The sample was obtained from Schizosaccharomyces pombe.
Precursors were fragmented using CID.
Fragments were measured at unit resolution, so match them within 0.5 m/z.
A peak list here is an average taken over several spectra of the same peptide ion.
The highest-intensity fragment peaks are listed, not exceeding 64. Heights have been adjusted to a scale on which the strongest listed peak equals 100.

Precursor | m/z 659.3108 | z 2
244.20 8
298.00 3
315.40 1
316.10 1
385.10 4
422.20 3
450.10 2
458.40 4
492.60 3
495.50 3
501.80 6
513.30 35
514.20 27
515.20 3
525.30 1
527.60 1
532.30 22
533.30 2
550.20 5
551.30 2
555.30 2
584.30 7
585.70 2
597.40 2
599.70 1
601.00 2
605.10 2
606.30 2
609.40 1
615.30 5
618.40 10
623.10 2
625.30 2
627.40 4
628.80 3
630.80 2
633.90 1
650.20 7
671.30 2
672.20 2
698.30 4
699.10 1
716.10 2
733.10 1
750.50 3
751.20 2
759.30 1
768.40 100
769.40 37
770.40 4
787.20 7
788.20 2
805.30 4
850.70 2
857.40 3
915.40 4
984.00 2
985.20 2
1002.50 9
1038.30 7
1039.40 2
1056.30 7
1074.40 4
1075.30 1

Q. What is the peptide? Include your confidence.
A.
1. EWSM(+15.99)PSAPTAPK, 99%

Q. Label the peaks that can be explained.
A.
y2 244.20
b3-H2O 385.10
y9^2+ 458.40
y10^2+ 501.80
y5 513.30
b4-H2O 532.30
b4-H2O 13C 533.30
b4 550.20
b4 13C 551.30
y6 584.30
y8-H2O 750.50
y8 768.40
y8 13C 769.40
b7-H2O 787.20
b7-H2O 13C 788.20
b7 805.30
y9 915.40
y10 1002.50
b10 1074.40
b10 13C 1075.30